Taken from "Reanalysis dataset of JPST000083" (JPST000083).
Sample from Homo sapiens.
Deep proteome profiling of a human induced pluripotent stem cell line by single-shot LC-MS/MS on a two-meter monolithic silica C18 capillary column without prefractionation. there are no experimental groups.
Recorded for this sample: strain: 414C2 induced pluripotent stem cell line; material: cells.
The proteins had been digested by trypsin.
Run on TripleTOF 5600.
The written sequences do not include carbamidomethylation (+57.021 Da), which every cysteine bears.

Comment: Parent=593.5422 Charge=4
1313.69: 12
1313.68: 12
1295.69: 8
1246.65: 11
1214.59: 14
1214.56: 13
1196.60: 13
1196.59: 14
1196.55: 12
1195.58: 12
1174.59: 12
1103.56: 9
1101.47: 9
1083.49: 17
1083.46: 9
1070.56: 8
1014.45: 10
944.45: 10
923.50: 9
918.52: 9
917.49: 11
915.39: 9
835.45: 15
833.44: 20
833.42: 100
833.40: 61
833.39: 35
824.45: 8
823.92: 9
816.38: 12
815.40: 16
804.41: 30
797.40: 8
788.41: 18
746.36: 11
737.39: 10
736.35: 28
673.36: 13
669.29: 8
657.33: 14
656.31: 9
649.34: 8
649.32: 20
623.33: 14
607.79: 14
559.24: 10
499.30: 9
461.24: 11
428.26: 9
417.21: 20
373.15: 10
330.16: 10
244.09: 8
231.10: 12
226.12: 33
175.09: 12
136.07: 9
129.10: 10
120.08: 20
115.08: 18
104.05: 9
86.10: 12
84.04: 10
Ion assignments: 461.24: y4, 649.32: y6 +ST, 736.35: y7 +S, 833.40: y8 +P, 417.21: y8++, 244.09: b2 +EN, 915.39: b7, 1014.45: b8 +V, 1101.47: b9 +S, 1214.56: b10 +L, 607.79: b10++, 657.33: b11++ +V, 815.40: y8-H2O, 816.38: y8-NH3, 944.45: y9-NH3, 788.41: y15-H2O++, 373.15: b3-H2O, 1083.46: b9-H2O, 1196.55: b10-H2O, 559.24: internal PSSTGE, 86.10: imm L/I
Top hit: ENFCNIHVSLVPQPSSTGEQK, confident
Modified residues: only the fixed ones | Theoretical neutral mass: 2370.1274 Da | Precursor error: +5.2 ppm | Explained intensity: 34% | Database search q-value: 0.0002 | Source protein: CTP synthase 1 (CTPS1, P17812) | Residues: 173-193 | Species: Homo sapiens | Neutral mass: 2370.140 Da | Residues whose order the peaks leave open: E1-N2, F3-H7, P12-Q13, S16-T17, G18-K21